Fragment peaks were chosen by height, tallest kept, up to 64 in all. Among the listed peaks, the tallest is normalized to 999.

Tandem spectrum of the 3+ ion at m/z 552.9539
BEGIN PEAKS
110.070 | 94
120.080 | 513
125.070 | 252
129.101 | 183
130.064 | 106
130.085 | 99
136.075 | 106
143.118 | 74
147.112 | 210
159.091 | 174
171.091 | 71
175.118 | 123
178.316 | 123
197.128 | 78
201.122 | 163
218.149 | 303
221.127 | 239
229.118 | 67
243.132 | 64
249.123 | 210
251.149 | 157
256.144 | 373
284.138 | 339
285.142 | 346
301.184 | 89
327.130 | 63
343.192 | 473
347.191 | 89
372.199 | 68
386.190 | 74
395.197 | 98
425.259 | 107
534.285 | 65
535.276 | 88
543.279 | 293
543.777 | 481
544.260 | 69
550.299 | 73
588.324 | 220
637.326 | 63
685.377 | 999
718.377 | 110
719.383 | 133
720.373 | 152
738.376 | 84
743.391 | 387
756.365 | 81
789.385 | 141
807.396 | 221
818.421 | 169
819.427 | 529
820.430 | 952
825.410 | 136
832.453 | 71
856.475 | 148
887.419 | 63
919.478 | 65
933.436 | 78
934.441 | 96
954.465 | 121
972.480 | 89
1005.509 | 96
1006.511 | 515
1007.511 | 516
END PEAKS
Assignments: 110.070: imm(H) | 120.080: imm(F) | 136.075: imm(Y) | 175.118: y1 | 251.149: b2 | 343.192: y5²⁺ | 425.259: y3 | 535.276: b10²⁺ | 550.299: b5 | 588.324: y4 | 637.326: b6 | 685.377: y5 | 720.373: b7-H2O | 738.376: b7 | 807.396: b8-H2O | 825.410: b8 | 832.453: y6 | 919.478: y7 | 954.465: b9-H2O | 972.480: b9
Best match: LHLDASTSFPYLHR
Posterior probability: 99%
Chemical formula: C76H113N21O21; Calculated mass: 1655.8420 Da; Precursor mass error: -1.3 ppm; Matched intensity: 31%; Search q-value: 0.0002; Observed mass: 1655.840 Da; Order not fixed by the main ion series: L1-H2, L3-A5, L12-H13

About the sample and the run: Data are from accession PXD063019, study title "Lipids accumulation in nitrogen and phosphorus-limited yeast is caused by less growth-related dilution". Species listed for the study: Yarrowia lipolytica and Rhodotorula toruloides. Cleavage enzyme: trypsin. Peptides were fragmented with HCD.